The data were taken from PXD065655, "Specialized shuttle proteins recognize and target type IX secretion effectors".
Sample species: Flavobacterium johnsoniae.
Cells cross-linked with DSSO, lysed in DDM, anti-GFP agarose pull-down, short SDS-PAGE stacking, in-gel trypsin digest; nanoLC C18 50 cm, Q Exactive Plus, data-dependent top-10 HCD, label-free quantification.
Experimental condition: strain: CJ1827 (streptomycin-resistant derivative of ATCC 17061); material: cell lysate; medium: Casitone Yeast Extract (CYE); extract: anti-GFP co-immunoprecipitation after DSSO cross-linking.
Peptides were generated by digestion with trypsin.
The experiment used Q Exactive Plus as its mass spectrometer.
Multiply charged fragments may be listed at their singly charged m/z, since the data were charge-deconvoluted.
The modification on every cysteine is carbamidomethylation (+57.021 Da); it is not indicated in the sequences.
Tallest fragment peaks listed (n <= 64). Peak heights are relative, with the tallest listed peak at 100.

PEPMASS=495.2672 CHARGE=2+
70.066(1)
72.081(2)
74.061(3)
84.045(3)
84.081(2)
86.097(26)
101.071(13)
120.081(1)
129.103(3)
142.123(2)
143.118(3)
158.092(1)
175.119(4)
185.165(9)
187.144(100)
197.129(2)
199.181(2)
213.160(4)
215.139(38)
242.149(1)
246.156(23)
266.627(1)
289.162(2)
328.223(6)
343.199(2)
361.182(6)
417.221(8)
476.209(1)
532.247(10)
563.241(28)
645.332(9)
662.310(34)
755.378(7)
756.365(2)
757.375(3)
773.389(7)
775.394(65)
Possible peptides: {"TIIVSDDAR": "99%"}
Molecular formula: C41H72N12O16
Mass error: +0.9 ppm
Bonds covered: 7 of 8
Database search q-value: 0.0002
From protein: Candidate alpha-glucosidase Glycoside hydrolase family 97 (Fjoh_1400, A5FK37)
Residues: 268-276
Species: Flavobacterium johnsoniae
Peak assignments:
72.081: V immonium
74.061: a1
86.097: L/I immonium
158.092: y1-17
175.119: y1
185.165: internal IV-28
187.144: a2
197.129: b2-18
213.160: internal IV
215.139: b2
246.156: y2
328.223: b3
361.182: y3
476.209: y4
563.241: y5
662.310: y6
775.394: y7